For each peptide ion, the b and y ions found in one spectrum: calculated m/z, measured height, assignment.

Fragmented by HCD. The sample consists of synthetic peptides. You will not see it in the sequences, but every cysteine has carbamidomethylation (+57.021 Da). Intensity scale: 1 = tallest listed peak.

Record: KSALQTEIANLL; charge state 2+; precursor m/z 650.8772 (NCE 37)
132.102,0.140 y1
216.134,0.040 b2
245.186,0.300 y2
287.171,0.040 b3
379.706,0.070 b7(2+)
400.255,0.100 b4
528.314,0.170 b5
585.330,0.160 b11(2+)
629.362,0.140 b6
758.404,1.000 b7
871.488,0.650 b8
942.525,0.640 b9
1056.568,0.780 b10
1169.652,0.040 b11

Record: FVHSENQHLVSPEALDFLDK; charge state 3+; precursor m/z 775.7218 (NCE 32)
147.113,0.170 y1
247.144,0.070 b2
262.140,0.330 y2
375.224,0.140 y3
384.203,0.300 b3
411.224,0.060 y7(2+)
471.235,0.040 b4
490.223,1.000 b8(2+)
522.292,0.360 y4
524.271,0.190 y9(2+)
546.765,0.530 b9(2+)
567.787,0.060 y10(2+)
600.278,0.040 b5
637.319,0.220 y5
639.815,0.090 b11(2+)
688.341,0.060 b12(2+)
714.321,0.050 b6
742.393,0.060 y13(2+)
750.403,0.130 y6
752.863,0.100 b13(2+)
788.381,0.120 b14(2+)
821.440,0.200 y7
842.379,0.530 b7
844.923,0.030 b15(2+)
863.444,0.030 y15(2+)
902.437,0.150 b16(2+)
927.965,0.030 y16(2+)
950.483,0.080 y8
971.481,0.170 y17(2+)
979.438,0.150 b8
1032.513,0.060 b18(2+)
1040.011,0.130 y18(2+)
1047.536,0.620 y9
1092.522,0.070 b9
1134.568,0.790 y10
1191.591,0.070 b10
1233.636,0.430 y11
1278.623,0.060 b11
1346.720,0.160 y12

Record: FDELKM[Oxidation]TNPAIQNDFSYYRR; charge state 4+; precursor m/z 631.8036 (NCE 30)
175.119,0.050 y1
263.103,0.180 b2
392.145,0.110 b3
446.227,0.110 y6(2+)
503.741,0.020 y7(2+)
505.229,0.030 b4
510.588,0.170 y12(3+)
560.762,0.080 y8(2+)
624.791,0.210 y9(2+)
673.995,0.060 y16(3+)
681.333,0.280 y10(2+)
711.690,0.030 y17(3+)
716.852,0.260 y11(2+)
765.378,1.000 y12(2+)
793.046,0.020 y19(3+)
881.407,0.040 b7
891.447,0.050 y6
995.450,0.030 b8
1010.489,0.010 y16(2+)
1163.540,0.010 b10

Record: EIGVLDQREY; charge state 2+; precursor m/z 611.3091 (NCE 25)
182.081,0.140 y1
243.134,0.150 b2
300.155,0.140 b3
399.224,0.110 b4
412.201,0.080 y6(2+)
461.735,0.020 y7(2+)
467.225,0.090 y3
490.246,0.030 y8(2+)
512.308,0.020 b5
520.772,0.030 b9(2+)
546.788,0.030 y9(2+)
595.283,0.310 y4
710.310,0.510 y5
755.393,0.030 b7
823.394,1.000 y6
911.495,0.010 b8
922.463,0.100 y7
979.484,0.690 y8
1040.537,0.030 b9

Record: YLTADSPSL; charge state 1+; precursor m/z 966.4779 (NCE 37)
132.102,0.040 y1
219.134,0.400 y2
277.155,0.650 b2
316.187,1.000 y3
378.202,0.220 b3
403.219,0.210 y4
449.239,0.030 b4
564.266,0.020 b5
651.298,0.010 b6

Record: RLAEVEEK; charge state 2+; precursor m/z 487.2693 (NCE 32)
147.113,0.360 y1
276.155,0.280 y2
341.230,0.040 b3
470.272,0.410 b4
504.266,0.060 y4
569.341,0.380 b5
698.383,1.000 b6
704.346,0.030 y6
827.426,0.520 b7

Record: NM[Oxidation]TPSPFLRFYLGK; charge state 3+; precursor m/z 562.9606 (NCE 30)
147.113,0.100 y1
204.134,0.180 y2
262.086,0.440 b2
317.218,0.050 y3
363.133,0.070 b3
480.282,0.020 y4
570.832,0.470 y9(2+)
614.348,0.230 y10(2+)
627.350,0.010 y5
662.874,1.000 y11(2+)
713.398,0.520 y12(2+)
783.451,0.030 y6
786.916,0.010 y13(2+)
1043.604,0.030 y8
1140.656,0.130 y9
1227.688,0.050 y10